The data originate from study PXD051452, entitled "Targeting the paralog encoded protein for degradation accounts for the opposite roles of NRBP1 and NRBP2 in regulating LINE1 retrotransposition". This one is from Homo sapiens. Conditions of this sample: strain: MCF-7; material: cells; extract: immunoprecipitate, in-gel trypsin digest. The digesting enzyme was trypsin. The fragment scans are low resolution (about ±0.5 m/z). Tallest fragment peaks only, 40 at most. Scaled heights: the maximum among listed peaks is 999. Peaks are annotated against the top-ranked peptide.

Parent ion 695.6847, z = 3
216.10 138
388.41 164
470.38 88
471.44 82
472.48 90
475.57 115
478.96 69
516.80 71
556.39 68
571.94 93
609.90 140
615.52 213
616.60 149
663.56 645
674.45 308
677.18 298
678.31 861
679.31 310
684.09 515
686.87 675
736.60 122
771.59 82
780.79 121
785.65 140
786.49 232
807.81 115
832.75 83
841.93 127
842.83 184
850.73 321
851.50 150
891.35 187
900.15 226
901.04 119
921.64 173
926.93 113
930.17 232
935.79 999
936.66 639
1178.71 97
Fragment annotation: [(472.48, "y_4"), (615.52, "y_5 +E[+14.0157]"), (785.65, "y_7 +GL"), (786.49, "y_14^2+"), (850.73, "y_15^2+ +Q"), (935.79, "y_17^2+ +AV"), (216.10, "b_2 +SQ"), (807.81, "b_15^2+"), (842.83, "b_16^2+ +A")]
Matches:
1. SQAVQEHASTNM[+15.9949]GLE[+14.0157]AIIR | 90%
Calculated monoisotopic mass: 2084.0321 Da
Mass error: +0.1 ppm
Explained intensity: 25%
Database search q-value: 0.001
Protein's organism: Homo sapiens
Neutral mass: 2084.032 Da